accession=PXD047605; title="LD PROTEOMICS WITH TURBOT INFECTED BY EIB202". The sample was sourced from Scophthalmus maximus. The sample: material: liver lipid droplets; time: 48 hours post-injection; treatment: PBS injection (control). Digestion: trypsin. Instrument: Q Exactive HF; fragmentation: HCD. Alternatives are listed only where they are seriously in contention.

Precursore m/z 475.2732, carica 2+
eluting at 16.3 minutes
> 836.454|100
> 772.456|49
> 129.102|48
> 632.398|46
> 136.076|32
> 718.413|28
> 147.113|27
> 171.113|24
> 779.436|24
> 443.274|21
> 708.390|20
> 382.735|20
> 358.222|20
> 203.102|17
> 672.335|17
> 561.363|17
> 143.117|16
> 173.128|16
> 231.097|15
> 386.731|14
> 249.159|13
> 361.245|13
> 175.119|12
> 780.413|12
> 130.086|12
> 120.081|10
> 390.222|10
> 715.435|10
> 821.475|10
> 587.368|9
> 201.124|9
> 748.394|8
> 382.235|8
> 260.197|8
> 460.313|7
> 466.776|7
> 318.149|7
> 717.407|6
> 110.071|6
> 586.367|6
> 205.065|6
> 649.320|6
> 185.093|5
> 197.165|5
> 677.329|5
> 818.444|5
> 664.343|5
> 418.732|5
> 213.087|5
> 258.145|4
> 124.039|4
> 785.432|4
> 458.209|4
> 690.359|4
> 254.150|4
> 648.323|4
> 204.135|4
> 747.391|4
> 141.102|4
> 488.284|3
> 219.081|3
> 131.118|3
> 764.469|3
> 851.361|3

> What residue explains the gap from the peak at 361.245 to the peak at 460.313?
The spacing of 99.068 matches valine (V), whose residue mass is 99.068.

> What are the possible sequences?
IGM(+15.99)ATVTLK - 99%

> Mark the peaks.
{"y8": 836.454, "y8-CH4SO": 772.456, "y1-H2O": 129.102, "y6": 632.398, "y1": 147.113, "b2": 171.113, "y7": 779.436, "parent-CH4SO^2": 443.274, "y7-CH4SO^2": 358.222, "b7-H2O": 672.335, "y5": 561.363, "a2": 143.117, "TV-CO internal": 173.128, "y8-CH4SO^2": 386.731, "y3": 361.245, "y1-NH3": 130.086, "y7^2": 390.222, "y7-CH4SO": 715.435, "TV internal": 201.124, "y2": 260.197, "y4": 460.313, "b3": 318.149, "GM(+15.99) internal": 205.065, "y8-H2O": 818.444, "y8^2": 418.732, "b8-H2O": 785.432, "b7": 690.359, "b3-CH4SO": 254.150, "M(+15.99)A internal": 219.081}

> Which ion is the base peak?
At m/z 836.454 the ion is y8, which denotes the last 8 residues (GMATVTLK), charge 1+.

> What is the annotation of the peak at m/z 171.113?
Peak at m/z 171.113, assigned b2: the first 2 residues (IG), charge 1+.